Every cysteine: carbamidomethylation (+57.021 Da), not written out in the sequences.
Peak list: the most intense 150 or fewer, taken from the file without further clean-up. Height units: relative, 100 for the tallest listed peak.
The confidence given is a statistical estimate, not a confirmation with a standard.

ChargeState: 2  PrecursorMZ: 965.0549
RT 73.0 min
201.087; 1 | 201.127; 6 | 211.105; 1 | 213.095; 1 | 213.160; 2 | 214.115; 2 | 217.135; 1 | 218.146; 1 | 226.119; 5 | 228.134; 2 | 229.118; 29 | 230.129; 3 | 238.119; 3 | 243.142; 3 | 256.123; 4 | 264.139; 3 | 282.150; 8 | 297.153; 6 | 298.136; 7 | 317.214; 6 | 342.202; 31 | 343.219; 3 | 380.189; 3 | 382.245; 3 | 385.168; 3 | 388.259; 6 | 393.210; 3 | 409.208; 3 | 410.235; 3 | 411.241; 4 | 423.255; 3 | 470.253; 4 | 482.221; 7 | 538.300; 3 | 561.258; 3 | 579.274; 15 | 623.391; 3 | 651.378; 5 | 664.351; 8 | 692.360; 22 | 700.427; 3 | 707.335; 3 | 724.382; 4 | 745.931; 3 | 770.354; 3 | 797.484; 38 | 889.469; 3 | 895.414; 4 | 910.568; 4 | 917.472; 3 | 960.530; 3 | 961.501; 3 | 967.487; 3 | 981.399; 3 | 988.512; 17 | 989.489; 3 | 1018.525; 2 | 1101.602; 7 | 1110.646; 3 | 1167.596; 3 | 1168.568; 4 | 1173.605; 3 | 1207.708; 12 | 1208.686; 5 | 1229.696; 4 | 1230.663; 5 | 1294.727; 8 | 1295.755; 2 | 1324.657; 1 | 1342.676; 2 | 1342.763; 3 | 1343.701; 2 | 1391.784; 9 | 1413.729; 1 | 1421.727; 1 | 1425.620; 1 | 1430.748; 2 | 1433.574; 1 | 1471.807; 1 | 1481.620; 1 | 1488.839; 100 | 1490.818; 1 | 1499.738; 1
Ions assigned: internal AE (201.087); b2-H2O (211.105); internal LV (213.160); internal PQ (226.119); b2 (229.118); internal PQA (297.153); internal PAE (298.136); y3 (317.214); b3 (342.202); internal SPAE (385.168); y4 (388.259); internal IPQA (410.235); b4-H2O (423.255); internal PSPAE (482.221); internal PPSPAE (579.274); y7 (700.427); y8 (797.484); y9 (910.568); y11 (1110.646); y12 (1207.708); y13 (1294.727); y14 (1391.784); y15-NH3 (1471.807); y15 (1488.839)
Potential peptides: {"VELVPPSPAEIPQAIAGIK": 0.99}
Molecular formula: C89H149N21O26
Monoisotopic mass: 1928.0983 Da
Share of listed intensity explained: 59%
Source protein: ATP synthase subunit g (LOC110491241, A0A8K9Y798)
Residues: 29-47
Observed mass: 1928.095 Da
Residues the ladder does not order: V1-E2, A9-E10, Q13-I15, G17-K19

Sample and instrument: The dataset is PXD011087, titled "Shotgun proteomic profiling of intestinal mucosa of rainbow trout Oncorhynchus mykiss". The sample is from Oncorhynchus mykiss. Sample details: material: posterior intestinal mucosa; treatment: Yersinia ruckeri biotype 2 (A7959-11) bath exposure; time: 3 days post exposure; extract: FASP tryptic digest. Proteins were subjected to digestion with trypsin. Source instrument: TripleTOF 5600.